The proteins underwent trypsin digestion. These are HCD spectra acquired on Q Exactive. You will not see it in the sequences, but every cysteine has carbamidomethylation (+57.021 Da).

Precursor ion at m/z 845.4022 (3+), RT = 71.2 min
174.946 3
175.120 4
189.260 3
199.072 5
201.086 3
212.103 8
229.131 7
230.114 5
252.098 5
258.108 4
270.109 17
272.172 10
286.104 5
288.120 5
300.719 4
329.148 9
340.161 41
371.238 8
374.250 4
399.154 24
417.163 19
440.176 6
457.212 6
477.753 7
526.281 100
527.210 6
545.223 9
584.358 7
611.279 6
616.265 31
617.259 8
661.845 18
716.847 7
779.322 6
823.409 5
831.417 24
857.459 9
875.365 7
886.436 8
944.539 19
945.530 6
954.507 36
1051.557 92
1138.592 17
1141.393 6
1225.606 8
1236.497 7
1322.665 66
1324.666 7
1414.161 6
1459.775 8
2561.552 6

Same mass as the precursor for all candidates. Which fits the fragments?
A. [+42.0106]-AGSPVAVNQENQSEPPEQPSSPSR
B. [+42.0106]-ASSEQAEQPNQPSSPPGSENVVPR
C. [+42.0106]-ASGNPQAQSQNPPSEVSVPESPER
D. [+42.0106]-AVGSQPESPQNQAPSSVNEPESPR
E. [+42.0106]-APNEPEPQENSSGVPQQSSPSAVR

Option B. Count of matched b and y ions: 2 for A, 19 for B, 3 for C, 2 for D and 2 for E.

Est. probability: 99%
Fragment assignments: 175.120 -> y1 | 272.172 -> y2 | 371.238 -> y3 | 584.358 -> y5 | 857.459 -> y8 | 954.507 -> y9 | 477.753 -> y9++ | 1051.557 -> y10 | 526.281 -> y10++ | 1138.592 -> y11 | 1225.606 -> y12 | 1322.665 -> y13 | 661.845 -> y13++ | 831.417 -> y16++ | 201.086 -> b2 | 288.120 -> b3 | 417.163 -> b4 | 545.223 -> b5 | 616.265 -> b6 | 886.436 -> y17-H2O++ | 270.109 -> b3-H2O | 399.154 -> b4-H2O | 527.210 -> b5-H2O | 212.103 -> int. PN | 230.114 -> int. EQ-CO | 258.108 -> int. EQ | 329.148 -> int. EQA | 340.161 -> int. QPN | 611.279 -> int. PNQPSS